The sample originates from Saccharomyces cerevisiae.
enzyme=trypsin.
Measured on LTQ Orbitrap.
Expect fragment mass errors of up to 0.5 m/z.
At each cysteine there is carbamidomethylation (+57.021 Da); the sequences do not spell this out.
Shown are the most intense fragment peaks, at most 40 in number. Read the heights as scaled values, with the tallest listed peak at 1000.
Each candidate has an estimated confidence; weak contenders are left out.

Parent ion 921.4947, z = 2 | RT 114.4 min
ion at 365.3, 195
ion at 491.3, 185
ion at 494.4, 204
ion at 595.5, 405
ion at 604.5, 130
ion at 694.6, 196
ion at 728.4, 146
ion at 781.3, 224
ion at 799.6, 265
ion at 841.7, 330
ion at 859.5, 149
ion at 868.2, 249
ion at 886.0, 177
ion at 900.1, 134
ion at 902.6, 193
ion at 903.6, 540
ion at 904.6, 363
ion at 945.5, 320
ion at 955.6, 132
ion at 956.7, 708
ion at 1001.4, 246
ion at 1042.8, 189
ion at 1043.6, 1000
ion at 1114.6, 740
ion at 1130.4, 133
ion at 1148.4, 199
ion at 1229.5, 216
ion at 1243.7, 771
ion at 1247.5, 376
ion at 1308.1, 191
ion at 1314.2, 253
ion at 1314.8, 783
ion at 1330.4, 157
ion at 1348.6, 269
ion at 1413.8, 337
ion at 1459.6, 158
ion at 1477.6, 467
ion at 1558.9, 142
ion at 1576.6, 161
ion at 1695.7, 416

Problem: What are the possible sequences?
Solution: VESIVAEASDFVTEVLK(+6)
Confidence: 99%
Alternative assignments: none found

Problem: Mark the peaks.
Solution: 365.3 = y3; 494.4 = y4; 595.5 = y5; 694.6 = y6; 728.4 = b7; 781.3 = b8-H2O; 799.6 = b8; 841.7 = y7; 956.7 = y8; 1001.4 = b10; 1043.6 = y9; 1114.6 = y10; 1130.4 = b11-H2O; 1148.4 = b11; 1229.5 = b12-H2O; 1243.7 = y11; 1247.5 = b12; 1314.8 = y12; 1348.6 = b13; 1413.8 = y13; 1459.6 = b14-H2O; 1477.6 = b14; 1558.9 = b15-H2O; 1576.6 = b15

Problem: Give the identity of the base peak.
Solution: m/z 1043.6: y9, the last 9 residues (SDFVTEVLK), charge 1+.

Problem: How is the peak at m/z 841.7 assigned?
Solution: m/z 841.7 represents y7, namely the last 7 residues (FVTEVLK), charge 1+.

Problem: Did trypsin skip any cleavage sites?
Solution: None present.

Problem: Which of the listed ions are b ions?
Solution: b7, b8, b10, b11, b12, b13, b14 and b15.